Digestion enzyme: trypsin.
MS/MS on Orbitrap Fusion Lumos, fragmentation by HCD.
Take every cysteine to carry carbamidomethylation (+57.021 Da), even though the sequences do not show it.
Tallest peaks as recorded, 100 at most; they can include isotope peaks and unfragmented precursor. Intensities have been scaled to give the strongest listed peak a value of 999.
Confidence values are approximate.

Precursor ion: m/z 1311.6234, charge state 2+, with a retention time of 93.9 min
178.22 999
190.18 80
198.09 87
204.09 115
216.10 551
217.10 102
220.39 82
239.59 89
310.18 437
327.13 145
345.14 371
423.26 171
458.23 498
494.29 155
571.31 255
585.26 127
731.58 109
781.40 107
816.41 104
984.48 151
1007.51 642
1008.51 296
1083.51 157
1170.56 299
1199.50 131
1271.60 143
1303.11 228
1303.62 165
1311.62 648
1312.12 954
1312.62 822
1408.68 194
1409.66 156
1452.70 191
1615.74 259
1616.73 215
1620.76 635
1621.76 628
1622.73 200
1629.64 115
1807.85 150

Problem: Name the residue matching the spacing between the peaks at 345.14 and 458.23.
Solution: The two peaks differ by 113.09; this matches leucine or isoleucine (L/I), residue mass 113.08.

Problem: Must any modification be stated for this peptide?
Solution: No, nothing to report.

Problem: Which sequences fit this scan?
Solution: NTEILTGSWPDHTYPEGTEAIYK, probability 99%

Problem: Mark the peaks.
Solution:
- y2, 310.18
- y3, 423.26
- y4, 494.29
- y7, 781.40
- y9, 1007.51
- y10, 1170.56
- y11, 1271.60
- y12, 1408.68
- y14, 1620.76
- b2, 216.10
- b3, 345.14
- b4, 458.23
- b5, 571.31
- b8, 816.41
- b14, 1615.74
- b2-H2O, 198.09
- b3-H2O, 327.13
- b9-H2O, 984.48
- prec-NH3++, 1303.11
- b2 iso1, 217.10
- y9 iso1, 1008.51
- prec-NH3++ iso1, 1303.62
- b14 iso1, 1616.73
- y14 iso1, 1621.76